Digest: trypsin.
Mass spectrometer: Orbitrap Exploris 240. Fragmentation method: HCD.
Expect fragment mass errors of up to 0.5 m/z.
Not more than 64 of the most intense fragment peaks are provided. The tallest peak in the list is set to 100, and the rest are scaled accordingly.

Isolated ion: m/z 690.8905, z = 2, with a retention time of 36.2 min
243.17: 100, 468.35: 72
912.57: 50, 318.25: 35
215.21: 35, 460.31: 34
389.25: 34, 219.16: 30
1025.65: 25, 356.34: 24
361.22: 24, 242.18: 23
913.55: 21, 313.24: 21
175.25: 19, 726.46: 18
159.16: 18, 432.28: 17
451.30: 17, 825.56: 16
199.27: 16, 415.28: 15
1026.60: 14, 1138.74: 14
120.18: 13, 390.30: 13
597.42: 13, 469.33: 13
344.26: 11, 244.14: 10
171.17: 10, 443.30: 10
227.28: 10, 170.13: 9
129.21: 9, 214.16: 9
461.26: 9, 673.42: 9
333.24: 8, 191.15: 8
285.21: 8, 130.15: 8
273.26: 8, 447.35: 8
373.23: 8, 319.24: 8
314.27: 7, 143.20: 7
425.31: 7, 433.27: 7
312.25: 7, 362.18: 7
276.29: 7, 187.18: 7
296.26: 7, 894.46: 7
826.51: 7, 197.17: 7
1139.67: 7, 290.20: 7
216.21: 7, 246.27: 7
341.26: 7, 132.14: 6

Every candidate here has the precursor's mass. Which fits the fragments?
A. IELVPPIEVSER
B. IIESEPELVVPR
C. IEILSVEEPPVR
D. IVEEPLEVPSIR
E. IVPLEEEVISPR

C
Matches (b and y ions) = 6 for A, 6 for B, 10 for C, 1 for D and 2 for E.

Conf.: confident
Peak identities: 175.25 [y1+], 215.21 [a2+], 243.17 [b2+], 356.34 [b3+], 451.30 [b4-H2O+ or y4-NH3+], 468.35 [y4+], 469.33 [b4+], 597.42 [y5+], 726.46 [y6+], 825.56 [y7+], 826.51 [y7+ 13C], 894.46 [y8-H2O+], 912.57 [y8+], 1025.65 [y9+], 1026.60 [y9+ 13C], 1138.74 [y10+], 1139.67 [y10+ 13C]